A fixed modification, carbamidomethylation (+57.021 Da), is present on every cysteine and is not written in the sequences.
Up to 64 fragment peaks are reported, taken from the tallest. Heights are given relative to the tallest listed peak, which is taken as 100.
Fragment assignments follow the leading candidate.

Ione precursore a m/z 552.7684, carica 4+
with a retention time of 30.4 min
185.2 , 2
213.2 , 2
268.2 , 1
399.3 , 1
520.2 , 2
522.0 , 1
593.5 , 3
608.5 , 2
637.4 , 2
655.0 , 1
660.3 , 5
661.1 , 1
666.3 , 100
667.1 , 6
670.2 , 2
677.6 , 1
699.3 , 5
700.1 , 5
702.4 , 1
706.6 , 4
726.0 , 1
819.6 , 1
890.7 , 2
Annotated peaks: no ion series assigned
Potential peptides: not identified

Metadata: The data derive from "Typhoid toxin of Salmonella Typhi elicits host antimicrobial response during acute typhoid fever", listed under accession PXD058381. The sample analysed here came from Homo sapiens. Plasma immunodepleted of 14 abundant proteins (MARS-14), acetone precipitated, S-Trap trypsin digestion; nanoLC (125 min gradient, C18) on Orbitrap Elite, label-free quantification with MaxQuant. Sample conditions: material: blood plasma, immunodepleted of 14 abundant proteins. Protease: trypsin. Note that the data were acquired on LTQ Orbitrap Elite with CID fragmentation. MS2 resolution: low (0.5 m/z tolerance).